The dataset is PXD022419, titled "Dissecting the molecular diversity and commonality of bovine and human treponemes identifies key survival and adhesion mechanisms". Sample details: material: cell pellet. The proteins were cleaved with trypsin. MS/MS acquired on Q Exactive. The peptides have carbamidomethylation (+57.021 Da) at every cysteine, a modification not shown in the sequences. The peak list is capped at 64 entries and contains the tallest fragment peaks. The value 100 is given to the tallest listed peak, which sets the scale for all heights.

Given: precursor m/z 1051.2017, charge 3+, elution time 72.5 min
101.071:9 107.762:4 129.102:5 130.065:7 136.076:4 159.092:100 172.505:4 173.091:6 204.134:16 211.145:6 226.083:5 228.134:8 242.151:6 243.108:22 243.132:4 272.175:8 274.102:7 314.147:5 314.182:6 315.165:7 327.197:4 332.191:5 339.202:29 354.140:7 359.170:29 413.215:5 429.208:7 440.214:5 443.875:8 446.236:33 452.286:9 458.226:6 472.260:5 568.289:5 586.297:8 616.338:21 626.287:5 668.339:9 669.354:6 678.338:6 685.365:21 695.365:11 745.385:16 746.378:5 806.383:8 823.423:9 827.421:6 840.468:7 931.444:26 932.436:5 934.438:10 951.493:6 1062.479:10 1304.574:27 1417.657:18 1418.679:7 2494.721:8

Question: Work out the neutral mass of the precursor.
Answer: It comes to 3150.583 Da, via (m/z − 1.00728) × 3.

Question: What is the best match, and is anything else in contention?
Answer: TAWLNVPLQLENQQVIGANMGEEGINQGK (prob. 99%)

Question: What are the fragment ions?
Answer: 204.134 y2, 332.191 y3, 446.236 y4, 616.338 y6, 745.385 y7, 931.444 y9, 1062.479 y10, 1304.574 y13, 1417.657 y14, 173.091 b2, 359.170 b3, 472.260 b4, 586.297 b5, 685.365 b6, 129.102 y1-H2O, 314.182 y3-H2O, 315.165 y3-NH3, 429.208 y4-NH3, 568.289 b5-H2O, 668.339 b6-NH3, 211.145 internal PL, 228.134 internal LN, 242.151 internal LQ, 243.108 internal NQ, 243.132 internal LE, 339.202 internal PLQ, 413.215 internal GINQ, 452.286 internal PLQL, 695.365 internal PLQLEN, 101.071 imm Q, 159.092 imm W

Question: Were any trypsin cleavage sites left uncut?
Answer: Missed cleavages: none.

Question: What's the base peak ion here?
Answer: The ion observed at m/z 159.092 is imm W. It represents the immonium ion of tryptophan.

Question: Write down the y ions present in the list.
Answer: y2, y3, y4, y6, y7, y9, y10, y13 and y14.

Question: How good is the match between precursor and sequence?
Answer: The m/z calculates to 1051.1995, so the error is +2.1 ppm.